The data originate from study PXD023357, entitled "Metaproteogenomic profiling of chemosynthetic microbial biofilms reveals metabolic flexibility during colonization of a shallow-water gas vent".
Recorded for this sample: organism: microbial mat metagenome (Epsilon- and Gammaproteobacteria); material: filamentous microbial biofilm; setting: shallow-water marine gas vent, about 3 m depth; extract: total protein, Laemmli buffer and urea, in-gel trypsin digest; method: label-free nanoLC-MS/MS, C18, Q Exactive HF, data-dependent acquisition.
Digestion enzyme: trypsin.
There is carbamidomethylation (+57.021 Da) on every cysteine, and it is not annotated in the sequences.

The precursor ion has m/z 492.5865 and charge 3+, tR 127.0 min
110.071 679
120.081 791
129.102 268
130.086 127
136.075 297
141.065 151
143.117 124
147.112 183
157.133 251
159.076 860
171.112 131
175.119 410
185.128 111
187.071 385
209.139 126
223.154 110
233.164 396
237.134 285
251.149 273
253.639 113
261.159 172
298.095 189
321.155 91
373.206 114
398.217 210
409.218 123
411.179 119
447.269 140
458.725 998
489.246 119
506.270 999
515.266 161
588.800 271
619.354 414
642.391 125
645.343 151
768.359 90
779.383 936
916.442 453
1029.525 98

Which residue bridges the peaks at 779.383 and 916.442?
Spacing 137.059 -> histidine (H), residue mass 137.059.

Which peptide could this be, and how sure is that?
DAIFLHCLPAYR (confidence 99%)

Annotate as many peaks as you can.
110.071	imm. H
120.081	imm. F
136.075	imm. Y
157.133	int AI-CO
159.076	a2
175.119	y1
185.128	int AI
187.071	b2
223.154	int LH-CO
233.164	int IF-CO
251.149	int LH
253.639	y4++
261.159	int IF
298.095	int HC
321.155	y2-NH3
398.217	int FLH
409.218	y3
411.179	int LHC
458.725	y7++
489.246	y4-NH3
506.270	y4
515.266	y8++
588.800	y9++
619.354	y5
645.343	y10++
779.383	y6
916.442	y7
1029.525	y8